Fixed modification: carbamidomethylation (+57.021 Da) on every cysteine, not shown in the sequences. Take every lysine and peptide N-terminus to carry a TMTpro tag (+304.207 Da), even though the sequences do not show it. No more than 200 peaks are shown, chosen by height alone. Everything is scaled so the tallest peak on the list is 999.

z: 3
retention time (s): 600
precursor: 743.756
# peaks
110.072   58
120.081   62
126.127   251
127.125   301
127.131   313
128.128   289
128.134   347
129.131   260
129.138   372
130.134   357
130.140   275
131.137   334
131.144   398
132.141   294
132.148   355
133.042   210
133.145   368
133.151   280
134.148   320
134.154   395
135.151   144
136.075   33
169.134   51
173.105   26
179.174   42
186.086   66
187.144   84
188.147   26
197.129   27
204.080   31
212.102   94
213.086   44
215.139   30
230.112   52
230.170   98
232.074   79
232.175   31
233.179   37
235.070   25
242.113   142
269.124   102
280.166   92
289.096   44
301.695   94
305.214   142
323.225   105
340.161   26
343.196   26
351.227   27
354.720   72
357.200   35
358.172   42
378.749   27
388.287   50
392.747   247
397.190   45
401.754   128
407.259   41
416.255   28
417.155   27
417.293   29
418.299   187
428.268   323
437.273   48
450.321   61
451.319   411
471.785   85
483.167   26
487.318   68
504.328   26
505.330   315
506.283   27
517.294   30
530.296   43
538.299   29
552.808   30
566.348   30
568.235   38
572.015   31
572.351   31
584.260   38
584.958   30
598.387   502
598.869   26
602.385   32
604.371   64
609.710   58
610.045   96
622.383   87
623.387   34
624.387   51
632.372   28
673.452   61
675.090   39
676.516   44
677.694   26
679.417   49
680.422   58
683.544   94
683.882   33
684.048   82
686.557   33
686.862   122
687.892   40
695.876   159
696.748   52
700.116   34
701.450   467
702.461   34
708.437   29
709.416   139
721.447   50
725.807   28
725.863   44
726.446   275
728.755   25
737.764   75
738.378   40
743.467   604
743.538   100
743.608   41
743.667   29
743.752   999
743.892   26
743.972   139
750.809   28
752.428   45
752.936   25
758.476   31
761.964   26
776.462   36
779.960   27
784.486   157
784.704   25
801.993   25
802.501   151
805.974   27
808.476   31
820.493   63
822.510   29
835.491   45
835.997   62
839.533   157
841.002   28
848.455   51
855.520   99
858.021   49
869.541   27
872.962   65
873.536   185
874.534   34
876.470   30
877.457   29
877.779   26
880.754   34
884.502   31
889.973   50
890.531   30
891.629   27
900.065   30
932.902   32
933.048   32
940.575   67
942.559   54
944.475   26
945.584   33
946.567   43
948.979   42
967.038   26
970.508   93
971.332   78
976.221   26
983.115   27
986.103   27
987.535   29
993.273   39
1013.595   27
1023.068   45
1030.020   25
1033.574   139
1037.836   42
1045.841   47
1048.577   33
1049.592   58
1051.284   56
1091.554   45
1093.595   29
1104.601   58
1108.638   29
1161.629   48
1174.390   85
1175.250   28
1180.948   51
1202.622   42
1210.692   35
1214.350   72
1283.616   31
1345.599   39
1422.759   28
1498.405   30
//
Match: LSPVTACAGQTLQFK
Estimated probability: 99%
Chemical formula: C87[13C]14H167N21[15N]4O28S; Calculated mass: 2228.2484 Da; Bonds covered: 14 of 14; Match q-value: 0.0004; Neutral mass: 2228.246 Da; Stretches of unproven order: none
Peak assignments:
- y1, 451.319
- y2, 598.387
- y3, 726.446
- y4, 839.533
- y5, 940.575
- b1, 418.299
- b2, 505.330
- b3, 602.385
- b4, 701.450
- b5, 802.501
- b6, 873.536
- b7, 1033.574
- b8, 1104.601
- b9, 1161.629
- y3-H2O, 708.437
- y3-NH3, 709.416
- y4-NH3, 822.510
- y7-NH3, 1108.638
- b2-H2O, 487.318
- b5-H2O, 784.486
- b6-H2O, 855.520
- a4, 673.452
- parent^3+, 743.752
- CAG internal, 289.096
- QTL internal, 343.196
- AGQT internal, 358.172
- CAGQ internal, 417.155
- imm F, 120.081
- imm C(cam), 133.042
- whole tag, 305.214
- reporter, 126.127
- reporter, 127.125
- reporter, 127.131
- reporter, 128.128
- reporter, 128.134
- reporter, 129.131
- reporter, 129.138
- reporter, 130.134
- reporter, 130.140
- reporter, 131.137
- reporter, 131.144
- reporter, 132.141
- reporter, 132.148
- reporter, 133.145
- reporter, 133.151
- reporter, 134.148
- reporter, 134.154
- reporter, 135.151
- b6 13C, 874.534

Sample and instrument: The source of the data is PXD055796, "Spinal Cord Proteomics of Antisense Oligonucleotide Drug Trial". Taxon: Homo sapiens. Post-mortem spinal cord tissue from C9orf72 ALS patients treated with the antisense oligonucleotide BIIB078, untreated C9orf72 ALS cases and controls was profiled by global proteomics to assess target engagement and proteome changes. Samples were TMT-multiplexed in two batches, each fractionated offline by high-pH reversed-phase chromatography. Experimental condition: run type: fraction series; material: spinal cord tissue; extract: high-pH reversed-phase peptide fraction; fraction: 28. Digestion of the proteins employed trypsin. Mass spectrometer Orbitrap Astral, fragmentation HCD.